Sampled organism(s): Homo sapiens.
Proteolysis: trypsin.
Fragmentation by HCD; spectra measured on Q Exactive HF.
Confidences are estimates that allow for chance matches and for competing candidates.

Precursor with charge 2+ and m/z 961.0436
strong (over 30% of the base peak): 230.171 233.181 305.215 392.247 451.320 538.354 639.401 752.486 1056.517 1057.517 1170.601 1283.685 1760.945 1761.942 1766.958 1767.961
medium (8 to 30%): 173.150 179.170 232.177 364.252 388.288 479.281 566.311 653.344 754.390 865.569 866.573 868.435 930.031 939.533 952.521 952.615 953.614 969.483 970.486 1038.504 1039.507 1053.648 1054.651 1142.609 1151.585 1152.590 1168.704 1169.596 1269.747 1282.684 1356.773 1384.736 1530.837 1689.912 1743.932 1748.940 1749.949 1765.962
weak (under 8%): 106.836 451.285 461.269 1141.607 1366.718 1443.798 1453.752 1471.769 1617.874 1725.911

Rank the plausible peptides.
(+304.21)-SSSSTNTSLLTSK(+304.21)
P(correct): 99%

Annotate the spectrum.
y1+ +K(+304.21) = 451.320; y2+ +S = 538.354; y3+ +T = 639.401; y4+ +L = 752.486; y5+ +L = 865.569; y7+ +TS = 1053.648; b1+ +(+304.21)-S = 392.247; b2+ +S = 479.281; b3+ +S = 566.311; b4+ +S = 653.344; b5+ +T = 754.390; b6+ +N = 868.435; b7+ +T = 969.483; b8+ +S = 1056.517; b9+ +L = 1169.596; b10+ +L = 1282.684; b2-H2O+ = 461.269; b8-H2O+ = 1038.504; b9-H2O+ = 1151.585; a1+ = 364.252; a2+ = 451.285; a9+ = 1141.607; parent-NH3++ = 952.521; whole tag = 305.215; y5+ isotope = 866.573; b7+ isotope = 970.486; b8-H2O+ isotope = 1039.507; b8+ isotope = 1057.517; a9+ isotope = 1142.609

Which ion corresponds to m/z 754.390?
The identity of the m/z 754.390 peak is b5+: the first 5 residues (SSSST), charge 1+.

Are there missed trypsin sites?
None.

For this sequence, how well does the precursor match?
The deviation from the calculated m/z of 961.0403 is +3.4 ppm.